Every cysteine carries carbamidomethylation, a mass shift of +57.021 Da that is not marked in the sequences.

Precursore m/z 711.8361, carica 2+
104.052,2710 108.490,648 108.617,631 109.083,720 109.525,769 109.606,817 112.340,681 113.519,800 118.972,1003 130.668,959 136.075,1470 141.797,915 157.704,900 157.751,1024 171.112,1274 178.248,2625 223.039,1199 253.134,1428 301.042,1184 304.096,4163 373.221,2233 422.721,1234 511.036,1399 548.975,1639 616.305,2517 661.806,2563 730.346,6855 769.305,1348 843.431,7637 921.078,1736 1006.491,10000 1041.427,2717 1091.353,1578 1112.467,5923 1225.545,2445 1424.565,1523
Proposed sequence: GDMLYLNGGEPTR [0.99]
Modifications: none; Chemical formula: C60H95N17O21S; Mass error: -2.3 ppm; Matched intensity: 47%; Residues whose order the peaks leave open: G1-M3, G8-E10, P11-R13
Ions assigned: {"104.052": "immonium M", "136.075": "immonium Y", "304.096": "b3", "373.221": "y3", "616.305": "y6", "730.346": "y7", "843.431": "y8", "1006.491": "y9"}

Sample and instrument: The sample was sourced from Prevotella intermedia ATCC 25611 = DSM 20706. Conditions of this sample: strain: ATCC 25611. The protein sample was treated with trypsin for digestion. The instrument in this experiment was Orbitrap Fusion Lumos.